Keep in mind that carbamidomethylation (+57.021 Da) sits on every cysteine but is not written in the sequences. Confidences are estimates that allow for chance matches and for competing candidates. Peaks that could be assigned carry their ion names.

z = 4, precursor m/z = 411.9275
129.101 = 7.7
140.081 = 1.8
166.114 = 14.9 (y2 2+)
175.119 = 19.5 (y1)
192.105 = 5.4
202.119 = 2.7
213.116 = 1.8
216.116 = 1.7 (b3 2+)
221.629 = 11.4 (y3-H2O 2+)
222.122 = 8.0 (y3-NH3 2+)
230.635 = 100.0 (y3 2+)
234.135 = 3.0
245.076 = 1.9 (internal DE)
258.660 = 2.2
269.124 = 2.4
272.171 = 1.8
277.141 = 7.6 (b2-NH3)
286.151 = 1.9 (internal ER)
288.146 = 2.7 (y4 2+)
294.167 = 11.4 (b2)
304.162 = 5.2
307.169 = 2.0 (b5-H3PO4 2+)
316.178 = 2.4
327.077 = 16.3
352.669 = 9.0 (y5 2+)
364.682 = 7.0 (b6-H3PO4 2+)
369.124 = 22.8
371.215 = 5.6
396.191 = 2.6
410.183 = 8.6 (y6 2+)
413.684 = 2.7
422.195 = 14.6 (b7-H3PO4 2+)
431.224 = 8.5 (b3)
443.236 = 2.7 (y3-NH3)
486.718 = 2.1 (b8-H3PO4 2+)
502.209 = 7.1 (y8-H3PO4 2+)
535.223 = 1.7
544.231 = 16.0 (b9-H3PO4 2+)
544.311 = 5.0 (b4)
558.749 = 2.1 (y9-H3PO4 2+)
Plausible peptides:
1. HRHLS(ph)DDEDERR - 0.99
Molecular formula: C61H98N25O27P
Calculated monoisotopic mass: 1643.6802 Da
Precursor mass error: +0.4 ppm
Matched intensity: 75%
Cleavages seen: 9 of 11

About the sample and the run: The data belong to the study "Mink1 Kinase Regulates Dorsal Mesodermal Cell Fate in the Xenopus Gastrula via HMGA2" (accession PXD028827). The material is from Xenopus tropicalis. Recorded for this sample: material: whole embryo lysate, soluble fraction; genotype: wild type; treatment: uninjected control; time: stage 10. Recorded on LTQ Orbitrap Elite.